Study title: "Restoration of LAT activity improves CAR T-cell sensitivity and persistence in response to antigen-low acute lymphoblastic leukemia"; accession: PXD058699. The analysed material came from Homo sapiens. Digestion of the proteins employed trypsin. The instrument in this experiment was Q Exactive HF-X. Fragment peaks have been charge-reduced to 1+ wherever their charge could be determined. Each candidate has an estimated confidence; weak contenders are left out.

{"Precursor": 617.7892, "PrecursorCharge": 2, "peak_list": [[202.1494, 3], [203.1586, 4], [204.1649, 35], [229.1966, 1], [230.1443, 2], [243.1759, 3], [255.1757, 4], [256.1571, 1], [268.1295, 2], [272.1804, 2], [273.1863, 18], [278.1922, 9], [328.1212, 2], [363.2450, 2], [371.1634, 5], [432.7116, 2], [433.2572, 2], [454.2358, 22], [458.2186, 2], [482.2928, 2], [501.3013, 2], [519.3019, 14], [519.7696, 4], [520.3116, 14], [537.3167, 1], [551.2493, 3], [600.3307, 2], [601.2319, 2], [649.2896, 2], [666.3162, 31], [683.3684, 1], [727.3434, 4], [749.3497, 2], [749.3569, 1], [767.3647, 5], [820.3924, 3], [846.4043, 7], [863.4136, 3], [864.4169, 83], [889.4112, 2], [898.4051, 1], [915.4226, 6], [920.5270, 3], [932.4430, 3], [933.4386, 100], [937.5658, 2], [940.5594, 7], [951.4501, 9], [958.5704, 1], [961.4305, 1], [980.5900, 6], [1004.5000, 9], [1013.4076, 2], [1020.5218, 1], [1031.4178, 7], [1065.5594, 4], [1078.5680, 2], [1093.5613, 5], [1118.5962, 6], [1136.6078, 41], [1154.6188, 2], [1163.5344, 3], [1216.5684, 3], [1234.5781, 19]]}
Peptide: AK(+4)S(ph)PTPDGSER(+6), probability 0.99
Mods: a SILAC label on K2, phosphorylation on S3 and a heavy SILAC label on R11
Formula: C40[13C]6H74[2H]4N15O22P
Monoisotopic mass: 1233.5636 Da
Mass error: +0.2 ppm
Backbone bonds with an ion: 6 of 10
Residues the ladder does not order: T5-P6, G8-R11
Peak assignments:
y9-H3PO4+ 933.4386
y8+ 864.4169
b2+ 204.1649
b6+ 666.3162
y4+ 454.2358
p+ 1234.5781
b3-H3PO4+ 273.1863
y9+ 1031.4178
y8-H2O+ 846.4043
b3+ 371.1634
y7+ 767.3647
y10-H3PO4+ 1065.5594
b5-H2O+ 551.2493
y10+ 1163.5344
y9-H2O+ 1013.4076
b6-NH3+ 649.2896
y7-H2O+ 749.3497
y8++ 432.7116
b7-H3PO4+ 683.3684